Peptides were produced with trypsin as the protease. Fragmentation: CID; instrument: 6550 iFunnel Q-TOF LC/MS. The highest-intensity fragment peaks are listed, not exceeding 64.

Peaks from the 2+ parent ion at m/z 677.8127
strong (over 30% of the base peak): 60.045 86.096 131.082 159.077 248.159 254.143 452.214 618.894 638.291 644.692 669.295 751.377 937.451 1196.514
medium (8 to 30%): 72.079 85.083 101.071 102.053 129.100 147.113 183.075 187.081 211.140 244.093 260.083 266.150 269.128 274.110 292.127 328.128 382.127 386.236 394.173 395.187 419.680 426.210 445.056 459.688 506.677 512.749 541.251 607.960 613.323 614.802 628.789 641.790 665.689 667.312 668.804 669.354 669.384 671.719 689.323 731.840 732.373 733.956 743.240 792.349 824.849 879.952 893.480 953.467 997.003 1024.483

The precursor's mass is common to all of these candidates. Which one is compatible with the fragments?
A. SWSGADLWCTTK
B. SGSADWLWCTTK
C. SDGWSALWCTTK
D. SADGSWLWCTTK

Answer: D
Matched ions (b and y): 7 for A, 6 for B, 6 for C and 10 for D.

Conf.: 99%
Fragment annotation: y4 (452.214); y5 (638.291); L/I immonium (86.096); b2 (159.077); a2 (131.082); y2 (248.159); a1 (60.045); y7 (937.451); y6 (751.377); y10 (1196.514); p-NH3++ (669.295); y1-H2O (129.100); y8++ (512.749); y1 (147.113); p-H2O++ (668.804); y9++ (541.251); y8 (1024.483); int. ADG (244.093)